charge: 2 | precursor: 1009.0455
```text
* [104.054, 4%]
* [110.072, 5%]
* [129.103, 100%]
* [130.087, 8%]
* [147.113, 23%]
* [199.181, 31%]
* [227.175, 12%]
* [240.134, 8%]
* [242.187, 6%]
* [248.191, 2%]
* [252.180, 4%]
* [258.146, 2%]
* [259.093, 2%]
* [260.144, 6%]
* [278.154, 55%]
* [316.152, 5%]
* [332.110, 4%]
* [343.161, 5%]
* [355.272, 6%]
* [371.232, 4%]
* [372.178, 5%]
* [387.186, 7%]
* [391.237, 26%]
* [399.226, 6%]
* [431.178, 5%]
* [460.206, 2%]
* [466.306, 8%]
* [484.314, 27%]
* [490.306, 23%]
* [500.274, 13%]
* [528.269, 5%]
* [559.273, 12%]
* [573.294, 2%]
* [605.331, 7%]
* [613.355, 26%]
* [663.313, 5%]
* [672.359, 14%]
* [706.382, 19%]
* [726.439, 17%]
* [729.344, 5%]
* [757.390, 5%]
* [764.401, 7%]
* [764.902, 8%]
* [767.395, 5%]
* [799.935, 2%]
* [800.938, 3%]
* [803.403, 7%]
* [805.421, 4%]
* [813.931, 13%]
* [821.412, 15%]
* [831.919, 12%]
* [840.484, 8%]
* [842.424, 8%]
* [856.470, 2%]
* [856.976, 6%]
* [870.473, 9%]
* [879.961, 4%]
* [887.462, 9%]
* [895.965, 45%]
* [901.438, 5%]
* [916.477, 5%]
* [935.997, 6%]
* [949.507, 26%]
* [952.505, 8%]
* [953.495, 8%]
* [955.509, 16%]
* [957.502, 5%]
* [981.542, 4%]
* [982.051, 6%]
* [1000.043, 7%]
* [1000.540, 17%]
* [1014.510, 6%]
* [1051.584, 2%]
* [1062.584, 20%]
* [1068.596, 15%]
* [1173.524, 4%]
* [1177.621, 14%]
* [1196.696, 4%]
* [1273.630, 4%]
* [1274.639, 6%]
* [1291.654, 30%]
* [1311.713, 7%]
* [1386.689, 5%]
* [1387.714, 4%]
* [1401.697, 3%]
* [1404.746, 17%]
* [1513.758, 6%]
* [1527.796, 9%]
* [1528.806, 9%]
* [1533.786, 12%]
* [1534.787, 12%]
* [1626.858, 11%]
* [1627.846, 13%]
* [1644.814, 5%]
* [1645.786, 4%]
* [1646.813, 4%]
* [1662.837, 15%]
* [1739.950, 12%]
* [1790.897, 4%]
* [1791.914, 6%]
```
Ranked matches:
  IIKEEINDIKDTDVIMK 0.99
PTMs: none
Error: -2.4 ppm
Share of listed intensity explained: 83%
Bond coverage: 16 of 16
Precursor neutral mass: 2016.076 Da
Order taken from the database: none
Annotated peaks:
ion	m/z
immonium M	104.054
y1-H2O+	129.103
y1-NH3+	130.087
y1+	147.113
a2+	199.181
b2+	227.175
int(KE-H2O)	240.134
int(IK)	242.187
int(KE)	258.146
int(EE)	259.093
y2-H2O+	260.144
y2+	278.154
int(TDV)	316.152
int(DTD)	332.110
int(IND)	343.161
b3+	355.272
int(IKE)	371.232
int(EEI)	372.178
int(KEE)	387.186
y3+	391.237
int(DTDV)	431.178
int(KDTD)	460.206
b4-H2O+	466.306
b4+	484.314
y4+	490.306
int(IKEE)	500.274
y5+	605.331
b5+	613.355
y6+	706.382
b6+	726.439
b13++	764.401
b13++ iso1	764.902
y13++	767.395
y7-H2O+	803.403
b14-NH3++	805.421
b14++	813.931
y7+	821.412
y14++	831.919
b7+	840.484
b15++	870.473
y15-NH3++	887.462
y15++	895.965
b16++	935.997
y8+	949.507
y16++	952.505
b8+	955.509
prec-H2O++	1000.043
prec-NH3++	1000.540
y9+	1062.584
b9+	1068.596
y10+	1177.621
b10+	1196.696
y11-NH3+	1274.639
y11+	1291.654
b11+	1311.713
y12-NH3+	1387.714
y12+	1404.746
b13+	1527.796
b13+ iso1	1528.806
y13+	1533.786
y13+ iso1	1534.787
b14+	1626.858
y14-H2O+	1644.814
y14-NH3+	1645.786
y14+	1662.837
b15+	1739.950

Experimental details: The sample material stems from Homo sapiens. Recorded for this sample: material: cultured cells; method: SILAC triplex (light, medium, heavy), Q Exactive HCD DDA; mixed cell types: embryonic stem cells, embryonic stem cell-derived MSC, bone marrow-derived MSC; extract: chromatin-bound protein fraction; fraction: 2. The proteins had been digested by trypsin. MS/MS fragmentation: HCD.